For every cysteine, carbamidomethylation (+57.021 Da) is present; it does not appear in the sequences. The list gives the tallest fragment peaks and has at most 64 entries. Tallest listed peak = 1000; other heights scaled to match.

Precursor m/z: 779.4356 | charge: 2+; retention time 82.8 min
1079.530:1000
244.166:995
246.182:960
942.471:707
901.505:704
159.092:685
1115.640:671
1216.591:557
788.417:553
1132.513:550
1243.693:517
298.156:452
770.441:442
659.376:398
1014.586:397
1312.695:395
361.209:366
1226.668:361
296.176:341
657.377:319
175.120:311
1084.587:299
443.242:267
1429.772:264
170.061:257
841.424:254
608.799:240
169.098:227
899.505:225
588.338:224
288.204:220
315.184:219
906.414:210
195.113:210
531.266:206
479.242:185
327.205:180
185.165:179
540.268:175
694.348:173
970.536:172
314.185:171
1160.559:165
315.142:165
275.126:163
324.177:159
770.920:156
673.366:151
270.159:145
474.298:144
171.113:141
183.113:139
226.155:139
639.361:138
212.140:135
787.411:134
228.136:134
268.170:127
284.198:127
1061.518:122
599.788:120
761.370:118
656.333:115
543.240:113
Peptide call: KWQTLIEANIDVK
Confidence in the match: 0.99
Monoisotopic mass: 1556.8562 Da | Precursor mass error: +0.3 ppm | Intensity explained: 47% | Backbone bonds with an ion: 11 of 12 | From protein: Small ribosomal subunit protein eS1 (Q64FN2) | Residues: 119-131 | Taxon: Bombyx mori | Precursor neutral mass: 1556.857 Da | Order taken from the database: V12-K13
Peak labels: y2 (246.18), y8 (901.51), W immonium (159.09), y10 (1115.64), y7 (788.42), y11 (1243.69), b2-NH3 (298.16), y6 (659.38), y9 (1014.59), b11 (1312.70), y3 (361.21), y11-NH3 (1226.67), b5 (657.38), b9 (1084.59), b3 (443.24), y12 (1429.77), b7 (899.51), y5 (588.34), b2 (315.18), b8 (970.54), p-NH3 2+ (770.92), y4 (474.30), b5-H2O (639.36), internal NI (228.14)

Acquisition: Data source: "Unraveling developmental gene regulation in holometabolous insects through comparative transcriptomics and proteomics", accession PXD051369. Species of origin: Bombyx mori. Recorded for this sample: material: whole animal; time: pupa, day 3 post-pupation; stage: pupa. Peptides were produced with trypsin as the protease. Instrument: Orbitrap Exploris 480, HCD.